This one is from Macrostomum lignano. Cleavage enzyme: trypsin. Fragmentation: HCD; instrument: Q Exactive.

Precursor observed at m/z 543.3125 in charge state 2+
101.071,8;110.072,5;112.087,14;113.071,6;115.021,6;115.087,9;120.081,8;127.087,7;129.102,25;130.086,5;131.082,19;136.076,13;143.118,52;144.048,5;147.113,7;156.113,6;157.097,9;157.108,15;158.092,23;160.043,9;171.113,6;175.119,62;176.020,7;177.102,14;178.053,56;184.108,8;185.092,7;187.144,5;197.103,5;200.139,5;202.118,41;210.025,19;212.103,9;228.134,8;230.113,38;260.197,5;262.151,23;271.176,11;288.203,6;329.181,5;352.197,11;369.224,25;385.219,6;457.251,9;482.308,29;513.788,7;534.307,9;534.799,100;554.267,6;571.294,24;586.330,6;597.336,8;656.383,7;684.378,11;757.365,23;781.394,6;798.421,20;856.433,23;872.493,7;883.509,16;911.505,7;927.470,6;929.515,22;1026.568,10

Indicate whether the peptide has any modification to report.
No modification to report.

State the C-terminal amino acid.
Arginine [R].

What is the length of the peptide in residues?
Residue count: 10.

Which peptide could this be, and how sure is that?
RGGSVNLNLR
Estimated probability: 99%
Competing matches: none close

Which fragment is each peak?
112.087 Imm-R-NH3
157.108 y1-H2O+
158.092 y1-NH3+
175.119 y1+
197.103 b2-NH3+
271.176 y2-NH3+
288.203 y2+
385.219 y3-NH3+
457.251 b5+
534.307 precursor-H2O++
534.799 precursor-NH3++
554.267 b6-NH3+
571.294 b6+
656.383 a7+
684.378 b7+
781.394 b8-NH3+
798.421 b8+
872.493 y8+
883.509 a9+
911.505 b9+
929.515 y9+

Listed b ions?
b5, b6, b7, b8 and b9.

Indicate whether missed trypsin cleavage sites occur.
The number of missed sites is 1: after R1.

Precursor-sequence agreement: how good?
The expected m/z is 543.3123, making the error +0.3 ppm.

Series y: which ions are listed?
y1, y2, y8 and y9.